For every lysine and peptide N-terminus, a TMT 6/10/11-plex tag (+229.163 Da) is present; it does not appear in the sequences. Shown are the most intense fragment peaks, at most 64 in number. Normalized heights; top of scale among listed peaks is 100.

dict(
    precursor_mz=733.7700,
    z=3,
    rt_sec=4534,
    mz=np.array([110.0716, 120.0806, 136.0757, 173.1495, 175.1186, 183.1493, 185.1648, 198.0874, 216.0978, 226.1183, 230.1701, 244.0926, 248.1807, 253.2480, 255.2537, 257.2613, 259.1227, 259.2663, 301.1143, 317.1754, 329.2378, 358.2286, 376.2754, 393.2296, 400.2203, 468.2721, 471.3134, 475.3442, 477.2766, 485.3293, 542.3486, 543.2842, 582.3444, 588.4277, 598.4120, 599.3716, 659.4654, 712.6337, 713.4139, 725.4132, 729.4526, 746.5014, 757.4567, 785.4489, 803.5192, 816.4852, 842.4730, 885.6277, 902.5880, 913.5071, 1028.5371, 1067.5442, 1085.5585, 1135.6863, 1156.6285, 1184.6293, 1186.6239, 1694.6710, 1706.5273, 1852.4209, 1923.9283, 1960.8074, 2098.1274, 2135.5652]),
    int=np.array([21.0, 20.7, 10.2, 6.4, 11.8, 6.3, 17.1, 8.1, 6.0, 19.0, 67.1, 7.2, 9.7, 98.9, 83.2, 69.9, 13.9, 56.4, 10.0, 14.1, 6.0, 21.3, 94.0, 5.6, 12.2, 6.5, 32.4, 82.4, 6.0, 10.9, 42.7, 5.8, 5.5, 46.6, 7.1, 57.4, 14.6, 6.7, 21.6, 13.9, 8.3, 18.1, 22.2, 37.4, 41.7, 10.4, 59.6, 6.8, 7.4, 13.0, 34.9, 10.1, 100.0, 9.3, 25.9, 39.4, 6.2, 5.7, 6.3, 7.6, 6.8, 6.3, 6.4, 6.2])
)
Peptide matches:
  QLAGWGADGVIVGSAIVK	very high
Elemental formula: C95[13C]8H169N23[15N]2O27
Backbone bonds with an ion: 17 of 17
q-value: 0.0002
Explained peaks:
m/z 376.2754: y1
m/z 475.3442: y2
m/z 588.4277: y3
m/z 659.4654: y4
m/z 746.5014: y5
m/z 803.5192: y6
m/z 902.5880: y7
m/z 358.2286: b1
m/z 471.3134: b2
m/z 542.3486: b3
m/z 599.3716: b4
m/z 785.4489: b5
m/z 842.4730: b6
m/z 913.5071: b7
m/z 1028.5371: b8
m/z 1085.5585: b9
m/z 1184.6293: b10
m/z 582.3444: b4-NH3
m/z 1067.5442: b9-H2O
m/z 757.4567: a5
m/z 1156.6285: a10
m/z 198.0874: GSA-H2O internal
m/z 216.0978: GSA internal
m/z 244.0926: GAD internal
m/z 301.1143: GADG internal
m/z 230.1701: whole tag

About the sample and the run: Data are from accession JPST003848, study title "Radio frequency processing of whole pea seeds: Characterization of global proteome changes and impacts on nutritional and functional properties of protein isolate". Sample origin: Lathyrus oleraceus subsp. oleraceus. The sample: material: seed protein isolate. Digestion protease: trypsin. Acquired on Q Exactive.